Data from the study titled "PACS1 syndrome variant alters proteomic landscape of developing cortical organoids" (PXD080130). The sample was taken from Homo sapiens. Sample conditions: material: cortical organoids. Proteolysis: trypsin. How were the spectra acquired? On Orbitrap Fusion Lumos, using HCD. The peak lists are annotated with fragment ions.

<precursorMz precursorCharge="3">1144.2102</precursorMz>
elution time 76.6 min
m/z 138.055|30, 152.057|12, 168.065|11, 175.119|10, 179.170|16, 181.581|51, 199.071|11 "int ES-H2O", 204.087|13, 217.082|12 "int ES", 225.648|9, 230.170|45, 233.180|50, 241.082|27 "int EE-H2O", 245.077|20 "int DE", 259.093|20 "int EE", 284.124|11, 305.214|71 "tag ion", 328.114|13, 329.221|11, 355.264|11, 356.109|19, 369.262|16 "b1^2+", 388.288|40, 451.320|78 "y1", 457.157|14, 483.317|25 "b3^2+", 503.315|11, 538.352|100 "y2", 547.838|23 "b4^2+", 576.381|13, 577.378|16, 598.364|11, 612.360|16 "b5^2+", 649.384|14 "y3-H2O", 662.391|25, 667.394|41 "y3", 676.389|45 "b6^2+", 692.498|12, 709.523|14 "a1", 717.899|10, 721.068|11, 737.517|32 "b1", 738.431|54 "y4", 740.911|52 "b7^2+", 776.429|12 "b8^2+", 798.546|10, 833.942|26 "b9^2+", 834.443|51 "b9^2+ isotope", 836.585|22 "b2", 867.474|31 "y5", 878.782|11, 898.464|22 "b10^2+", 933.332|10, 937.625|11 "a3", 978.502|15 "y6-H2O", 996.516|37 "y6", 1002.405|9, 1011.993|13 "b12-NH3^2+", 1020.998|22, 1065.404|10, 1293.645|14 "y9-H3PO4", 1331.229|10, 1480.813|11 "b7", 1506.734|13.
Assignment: (tmtpro)-K(tmtpro)VEEEQEADEEDVS(ph)EEEAESK(tmtpro)
Confidence: 0.99
PTMs: a TMTpro tag on the N-terminus, a TMTpro tag on K1, phosphorylation on S14 and a TMTpro tag on K21 | Cleavages seen: 16 of 20 | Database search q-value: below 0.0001 | From protein: Thioredoxin-related transmembrane protein 1 (TMX1, Q9H3N1) | Position in protein: 234-254 | Neutral mass: 3429.609 Da | Order taken from the database: E11-E15